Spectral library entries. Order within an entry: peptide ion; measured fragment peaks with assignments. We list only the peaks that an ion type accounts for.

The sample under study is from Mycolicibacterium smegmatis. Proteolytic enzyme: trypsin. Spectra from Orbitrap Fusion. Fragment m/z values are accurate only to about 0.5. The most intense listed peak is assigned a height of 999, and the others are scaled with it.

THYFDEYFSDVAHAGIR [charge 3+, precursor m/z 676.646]
136.15|695 = immonium Y
175.15|159 = y1
211.19|118 = a2
239.09|999 = b2
277.38|374 = y5(2+)
345.04|221 = y3
362.31|118 = y7(2+)
397.15|139 = b6(2+)
402.22|456 = b3
416.25|488 = y4
463.36|142 = y9(2+)
537.24|134 = y10(2+) or y14-H2O(3+)
553.28|617 = y5
554.42|154 = y5 13C
624.45|779 = y6
625.34|221 = y6 13C
664.25|138 = b5
723.43|456 = y7
724.58|172 = y7 13C
793.42|258 = b6
794.27|131 = b6 13C
838.56|318 = y8
925.54|887 = y9
926.53|164 = y9 13C
928.46|196 = a7
956.46|380 = b7
957.39|183 = b7 13C
1072.60|343 = y10
1073.52|244 = y10 13C
1235.61|110 = y11
1305.56|111 = b10
Reliability: 99%

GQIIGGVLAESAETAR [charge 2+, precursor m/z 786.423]
157.12|500 = y1-H2O
169.09|348 = b2-NH3
175.03|416 = y1
186.09|999 = b2
299.17|386 = b3
412.23|136 = b4
634.37|145 = y6
763.37|200 = y7
834.52|350 = y8
835.43|121 = y8 13C
947.49|343 = y9
948.55|183 = y9 13C
1103.63|242 = y11
1104.67|127 = y11 13C
1143.60|144 = y12-NH3
1160.64|525 = y12
1161.65|373 = y12 13C
1273.72|186 = y13
Reliability: 99%

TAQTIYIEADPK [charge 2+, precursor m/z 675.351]
129.08|311 = y1-H2O
136.11|195 = immonium Y
145.09|313 = a2
147.08|449 = y1
173.18|153 = b2
226.12|156 = y2-H2O
244.15|999 = y2
384.25|155 = b4-H2O
402.38|148 = b4
487.38|219 = a5
666.51|183 = parent-H2O(2+)
672.27|275 = y6
673.22|111 = y6 13C
835.58|247 = y7
931.44|179 = y8-NH3
948.56|195 = y8
974.52|248 = b9-NH3
1049.63|175 = y9
Reliability: 99%